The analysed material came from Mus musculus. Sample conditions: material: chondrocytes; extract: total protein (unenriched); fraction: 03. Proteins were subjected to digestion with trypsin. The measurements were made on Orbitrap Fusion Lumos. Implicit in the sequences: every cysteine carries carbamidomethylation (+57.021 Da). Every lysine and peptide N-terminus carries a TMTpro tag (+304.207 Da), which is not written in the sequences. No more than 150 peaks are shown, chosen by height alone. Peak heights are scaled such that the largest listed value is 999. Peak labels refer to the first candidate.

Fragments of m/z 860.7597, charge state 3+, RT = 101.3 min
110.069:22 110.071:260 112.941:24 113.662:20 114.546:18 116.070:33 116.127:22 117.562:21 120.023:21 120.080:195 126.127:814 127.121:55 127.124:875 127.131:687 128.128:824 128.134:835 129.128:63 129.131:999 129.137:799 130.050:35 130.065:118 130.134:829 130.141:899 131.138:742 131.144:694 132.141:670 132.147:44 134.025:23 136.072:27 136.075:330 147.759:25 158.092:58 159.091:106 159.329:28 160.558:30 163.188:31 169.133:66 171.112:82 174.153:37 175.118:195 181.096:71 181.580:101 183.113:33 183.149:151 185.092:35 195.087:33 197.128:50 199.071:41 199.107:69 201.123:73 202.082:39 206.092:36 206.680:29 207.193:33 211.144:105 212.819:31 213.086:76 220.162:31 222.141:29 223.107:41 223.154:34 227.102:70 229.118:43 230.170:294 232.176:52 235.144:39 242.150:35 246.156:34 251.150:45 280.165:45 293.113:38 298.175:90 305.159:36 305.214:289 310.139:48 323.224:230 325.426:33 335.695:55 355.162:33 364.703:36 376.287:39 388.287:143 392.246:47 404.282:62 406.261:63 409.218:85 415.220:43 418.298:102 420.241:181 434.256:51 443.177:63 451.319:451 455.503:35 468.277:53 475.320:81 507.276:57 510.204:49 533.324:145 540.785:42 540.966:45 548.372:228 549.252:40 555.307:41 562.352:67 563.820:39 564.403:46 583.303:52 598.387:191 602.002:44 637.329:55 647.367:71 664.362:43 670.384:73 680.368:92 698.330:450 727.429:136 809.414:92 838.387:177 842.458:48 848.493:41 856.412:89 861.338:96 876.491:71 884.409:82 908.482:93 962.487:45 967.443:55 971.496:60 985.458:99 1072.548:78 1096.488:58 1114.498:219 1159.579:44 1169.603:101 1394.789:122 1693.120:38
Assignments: 451.319 [y1 +K], 598.387 [y2 +F], 727.429 [y3 +E], 842.458 [y4 +D], 971.496 [y5 +E], 1072.548 [y6 +T], 1169.603 [y7 +P], 420.241 [b1 +D], 583.303 [b2 +Y], 698.330 [b3 +D], 884.409 [b4 +W], 985.458 [b5 +T], 1114.498 [b6 +E], 967.443 [b5-H2O], 1096.488 [b6-H2O], 392.246 [a1], 555.307 [a2], 856.412 [a4], 280.165 [PLS-H2O internal], 298.175 [PLS internal], 443.177 [PTED internal], 120.080 [imm. F], 136.075 [imm. Y], 159.091 [imm. W], 305.214 [tag ion], 126.127 [tag reporter], 127.121 [tag reporter], 127.124 [tag reporter], 127.131 [tag reporter], 128.128 [tag reporter], 128.134 [tag reporter], 129.128 [tag reporter], 129.131 [tag reporter], 129.137 [tag reporter], 130.134 [tag reporter], 130.141 [tag reporter], 131.138 [tag reporter], 131.144 [tag reporter], 132.141 [tag reporter], 132.147 [tag reporter]
Rank 1: DYDWTEPLSPTEDEFK (0.99)
PTMs: only the fixed ones; Theoretical neutral mass: 2579.2565 Da; Mass error: +0.3 ppm; Intensity explained: 68%; Bond coverage: 13 of 15; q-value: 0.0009; Neutral mass: 2579.257 Da